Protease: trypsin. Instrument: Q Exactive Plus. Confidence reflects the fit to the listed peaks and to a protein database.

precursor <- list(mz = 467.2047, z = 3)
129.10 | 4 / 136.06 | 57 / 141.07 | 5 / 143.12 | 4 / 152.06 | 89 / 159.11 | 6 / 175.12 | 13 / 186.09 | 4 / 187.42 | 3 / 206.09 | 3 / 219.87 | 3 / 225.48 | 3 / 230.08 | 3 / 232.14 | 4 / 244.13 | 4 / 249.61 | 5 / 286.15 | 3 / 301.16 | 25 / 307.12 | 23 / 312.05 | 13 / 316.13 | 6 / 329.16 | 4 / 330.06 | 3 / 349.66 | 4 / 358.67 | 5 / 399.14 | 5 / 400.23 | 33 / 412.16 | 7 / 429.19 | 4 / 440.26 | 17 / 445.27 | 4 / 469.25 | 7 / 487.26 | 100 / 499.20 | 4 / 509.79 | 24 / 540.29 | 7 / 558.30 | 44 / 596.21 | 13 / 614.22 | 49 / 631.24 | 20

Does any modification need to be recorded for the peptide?
Yes, specifically phosphorylation on S10.

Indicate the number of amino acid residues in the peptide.
The peptide is 12 residues long.

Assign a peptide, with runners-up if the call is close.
{"QYHSDIASVS[Phospho]GR": "near certain"}

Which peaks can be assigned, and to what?
y1: 175.12
y2: 232.14
y3: 399.14
y4²⁺: 249.61
b3: 429.19
b5: 631.24
b5²⁺: 316.13
y3-H3PO4: 301.16
y4-H3PO4: 400.23
y5-H3PO4: 487.26
y5-H3PO4²⁺: 244.13
y6-H3PO4: 558.30
b3-NH3: 412.16
b3-H2O²⁺: 206.09
b4-NH3: 499.20
b5-NH3: 614.22
b5-H2O²⁺: 307.12

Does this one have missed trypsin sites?
No site was missed.

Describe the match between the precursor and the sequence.
The expected m/z is 467.2049, making the error -0.5 ppm.

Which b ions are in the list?
b3 and b5.